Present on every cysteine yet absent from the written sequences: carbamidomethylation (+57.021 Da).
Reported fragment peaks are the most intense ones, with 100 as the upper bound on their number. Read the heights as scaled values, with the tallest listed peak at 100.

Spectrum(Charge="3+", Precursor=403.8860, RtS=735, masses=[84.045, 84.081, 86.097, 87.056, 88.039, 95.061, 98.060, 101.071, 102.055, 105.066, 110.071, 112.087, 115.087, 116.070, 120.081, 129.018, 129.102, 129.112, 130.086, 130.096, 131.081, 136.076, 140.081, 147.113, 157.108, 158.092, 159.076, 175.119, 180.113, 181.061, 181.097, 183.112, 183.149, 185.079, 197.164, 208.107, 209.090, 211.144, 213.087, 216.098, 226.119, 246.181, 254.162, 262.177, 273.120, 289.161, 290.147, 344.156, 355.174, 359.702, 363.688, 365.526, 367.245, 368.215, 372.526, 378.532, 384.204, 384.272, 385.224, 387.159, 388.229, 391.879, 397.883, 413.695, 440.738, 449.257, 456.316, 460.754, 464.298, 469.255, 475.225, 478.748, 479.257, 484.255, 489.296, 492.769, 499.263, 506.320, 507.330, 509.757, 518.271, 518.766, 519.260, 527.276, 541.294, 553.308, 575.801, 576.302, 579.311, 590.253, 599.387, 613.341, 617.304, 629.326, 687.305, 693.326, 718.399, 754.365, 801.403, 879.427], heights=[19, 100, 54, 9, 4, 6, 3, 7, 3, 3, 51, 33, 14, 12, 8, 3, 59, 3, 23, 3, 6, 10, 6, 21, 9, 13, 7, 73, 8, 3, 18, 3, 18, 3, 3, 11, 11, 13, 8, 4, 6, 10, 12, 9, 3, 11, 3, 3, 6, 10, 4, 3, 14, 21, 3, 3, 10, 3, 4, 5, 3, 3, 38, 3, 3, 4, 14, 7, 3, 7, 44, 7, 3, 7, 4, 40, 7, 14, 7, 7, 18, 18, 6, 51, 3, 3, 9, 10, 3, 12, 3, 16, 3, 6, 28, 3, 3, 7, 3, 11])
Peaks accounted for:
y1 175.119
Imm-L/I 86.097
y9 2+ 527.276
y4 475.225
p-H2O 3+ 397.883
Imm-R-NH3 112.087
y6 687.305
b6 2+ 368.215
y9-NH3 2+ 518.766
b9 2+ 518.271
b3 367.245
b4-NH3 506.320
y1-NH3 158.092
y5 590.253
b2 254.162
b6-NH3 2+ 359.702
y1-H2O 157.108
b4 2+ 262.177
Imm-N 87.056
y8 2+ 478.748
b9-NH3 2+ 509.757
b8 2+ 460.754
y3-NH3 387.159
Imm-D 88.039
y2-NH3 273.120
y6 2+ 344.156
int PLRP 464.298
a1 129.112
y7-NH3 2+ 413.695
y2 290.147
b6-NH3 718.399
Assignment: RPLRPDANDR
Confidence in the match: 99%
PTMs: none
Formula: C49H84N20O16
Monoisotopic mass: 1208.6374 Da
Mass error: -1.0 ppm
Backbone bonds with an ion: 8 of 9
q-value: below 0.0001
Protein match: DOCK1 (MEDL_5151, A0A8S3Q3G7)
Species: Mytilus edulis
Observed mass: 1208.636 Da
Residues the ladder does not order: A7-N8

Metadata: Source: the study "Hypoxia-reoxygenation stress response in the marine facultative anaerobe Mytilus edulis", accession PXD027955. Sample organism: Mytilus edulis. Recorded for this sample: material: digestive gland mitochondria; extract: phosphoprotein enrichment; treatment: normoxic control. Peptides were produced with trypsin as the protease. Analysis was carried out on Q Exactive.